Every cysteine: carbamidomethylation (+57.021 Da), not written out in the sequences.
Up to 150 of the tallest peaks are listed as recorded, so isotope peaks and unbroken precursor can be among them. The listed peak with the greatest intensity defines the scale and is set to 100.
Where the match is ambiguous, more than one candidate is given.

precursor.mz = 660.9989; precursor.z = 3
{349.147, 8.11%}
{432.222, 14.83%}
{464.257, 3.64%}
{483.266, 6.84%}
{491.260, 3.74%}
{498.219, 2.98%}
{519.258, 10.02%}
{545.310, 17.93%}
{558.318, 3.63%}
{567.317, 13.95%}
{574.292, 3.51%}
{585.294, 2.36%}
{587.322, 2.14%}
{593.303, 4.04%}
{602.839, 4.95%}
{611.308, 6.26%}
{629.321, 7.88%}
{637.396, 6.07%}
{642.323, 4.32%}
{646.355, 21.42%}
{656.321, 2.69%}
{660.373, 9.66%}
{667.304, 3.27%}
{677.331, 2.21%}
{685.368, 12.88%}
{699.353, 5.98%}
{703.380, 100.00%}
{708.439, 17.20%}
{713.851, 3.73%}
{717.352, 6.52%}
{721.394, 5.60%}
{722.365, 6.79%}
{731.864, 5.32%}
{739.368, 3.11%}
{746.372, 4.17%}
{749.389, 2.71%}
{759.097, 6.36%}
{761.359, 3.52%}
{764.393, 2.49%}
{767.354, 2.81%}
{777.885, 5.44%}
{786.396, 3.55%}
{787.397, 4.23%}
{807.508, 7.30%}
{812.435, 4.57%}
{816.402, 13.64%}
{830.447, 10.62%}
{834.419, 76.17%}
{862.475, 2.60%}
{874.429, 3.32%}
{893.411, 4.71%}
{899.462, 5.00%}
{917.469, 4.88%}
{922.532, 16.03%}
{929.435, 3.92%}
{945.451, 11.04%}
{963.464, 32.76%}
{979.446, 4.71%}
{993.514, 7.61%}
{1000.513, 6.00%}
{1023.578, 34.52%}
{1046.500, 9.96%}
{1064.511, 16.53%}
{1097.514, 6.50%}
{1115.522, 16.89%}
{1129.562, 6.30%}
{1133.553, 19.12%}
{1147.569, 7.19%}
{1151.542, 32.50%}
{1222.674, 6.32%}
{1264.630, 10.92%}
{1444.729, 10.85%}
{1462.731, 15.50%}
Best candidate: AVGYQPTLSTEMGTLQER (0.99)
Chemical formula: C84H137N23O30S; Calculated monoisotopic mass: 1979.9622 Da; Explained intensity: 61%; Source protein: ATP synthase subunit beta, chloroplastic (atpB, P19366); Position in protein: 295-312; Taxon: Arabidopsis thaliana; Order not shown by the fragments: A1-Q5, P6-T7, Q16-R18
Matched peaks:
y3	432.222
y4	545.310
y5	646.355
y6	703.380
y7	834.419
y8	963.464
y9	1064.511
y10	1151.542
y11	1264.630
y13	1462.731
y13 2+	731.864
b5	519.258
b7	717.352
b8	830.447
b9	917.469
b11	1147.569
y5-NH3	629.321
y6-H2O	685.368
y7-H2O	816.402
y8-H2O	945.451
y9-H2O	1046.500
y13-H2O	1444.729
b7-H2O	699.353
b8-H2O	812.435
b9-H2O	899.462
b10-H2O	1000.513
b11-H2O	1129.562

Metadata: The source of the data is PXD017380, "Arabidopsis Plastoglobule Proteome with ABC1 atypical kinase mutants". Species: Arabidopsis thaliana. Peptides were produced with trypsin as the protease. The peptides were measured on Q Exactive.